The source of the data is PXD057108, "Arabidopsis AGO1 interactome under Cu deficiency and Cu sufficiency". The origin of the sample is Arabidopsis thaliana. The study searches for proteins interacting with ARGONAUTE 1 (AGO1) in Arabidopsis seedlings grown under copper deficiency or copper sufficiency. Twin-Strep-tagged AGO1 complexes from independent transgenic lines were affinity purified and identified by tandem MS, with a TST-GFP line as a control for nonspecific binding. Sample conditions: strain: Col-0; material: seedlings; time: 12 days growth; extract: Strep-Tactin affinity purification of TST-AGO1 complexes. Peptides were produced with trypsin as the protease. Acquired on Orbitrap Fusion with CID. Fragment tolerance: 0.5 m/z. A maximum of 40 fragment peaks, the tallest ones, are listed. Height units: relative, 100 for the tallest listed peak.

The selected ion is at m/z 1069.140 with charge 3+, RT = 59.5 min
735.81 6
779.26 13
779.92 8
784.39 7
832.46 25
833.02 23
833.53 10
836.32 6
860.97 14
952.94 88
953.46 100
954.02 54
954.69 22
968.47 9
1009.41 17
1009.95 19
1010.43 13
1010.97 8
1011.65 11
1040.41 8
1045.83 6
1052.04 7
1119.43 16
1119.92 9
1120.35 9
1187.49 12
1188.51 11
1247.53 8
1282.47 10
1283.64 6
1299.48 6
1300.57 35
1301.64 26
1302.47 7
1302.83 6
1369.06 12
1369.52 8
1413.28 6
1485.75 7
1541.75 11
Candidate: MSYSPQTGDGYLPSGPPPPSGYAN[Deamidated]AMYEGGR
Estimated probability: 15%
Runners-up: MSYSPQTGDGYLPSGPPPPSGYANAMYEGGR via the M+1 peak 15%; other 70%
Ion assignments under the best match:
ion	m/z
y14++	735.81
y15++	784.39
y16++	833.02
y19++	953.46
b20++	1009.41
y20++	1009.95
b22++	1119.43
y22++	1119.92
b11	1187.49
b11 iso1	1188.51
b12-H2O	1282.47
b12	1300.57
b12 iso1	1301.64
y27++	1369.06
b15	1541.75